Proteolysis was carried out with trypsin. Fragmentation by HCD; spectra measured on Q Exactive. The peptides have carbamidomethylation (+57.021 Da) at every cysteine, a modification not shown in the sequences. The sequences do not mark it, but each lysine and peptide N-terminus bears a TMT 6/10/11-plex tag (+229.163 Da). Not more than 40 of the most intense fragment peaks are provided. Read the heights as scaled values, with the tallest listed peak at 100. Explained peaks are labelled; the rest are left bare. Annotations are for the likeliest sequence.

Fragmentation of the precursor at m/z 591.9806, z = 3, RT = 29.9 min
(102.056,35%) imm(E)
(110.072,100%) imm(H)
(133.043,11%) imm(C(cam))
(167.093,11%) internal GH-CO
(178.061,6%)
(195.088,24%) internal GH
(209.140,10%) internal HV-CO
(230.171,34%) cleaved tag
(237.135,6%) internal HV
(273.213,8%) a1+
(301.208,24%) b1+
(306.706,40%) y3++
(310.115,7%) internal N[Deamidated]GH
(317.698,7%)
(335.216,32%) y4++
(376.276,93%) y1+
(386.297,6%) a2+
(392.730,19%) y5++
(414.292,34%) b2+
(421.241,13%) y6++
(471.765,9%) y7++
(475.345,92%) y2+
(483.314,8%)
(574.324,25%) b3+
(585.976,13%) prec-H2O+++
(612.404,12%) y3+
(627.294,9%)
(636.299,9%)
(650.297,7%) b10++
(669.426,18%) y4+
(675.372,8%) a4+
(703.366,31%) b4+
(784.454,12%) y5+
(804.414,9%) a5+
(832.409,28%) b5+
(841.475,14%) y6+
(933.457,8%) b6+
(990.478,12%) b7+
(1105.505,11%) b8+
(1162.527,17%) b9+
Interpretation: AICEETGN[Deamidated]GHVK 99%
Mods: deamidation on N8
Elemental formula: C69[13C]8H126N18[15N]2O25S
Theoretical neutral mass: 1772.9133 Da
Precursor error: +3.8 ppm
Cleavages seen: 11 of 11
Observed mass: 1772.920 Da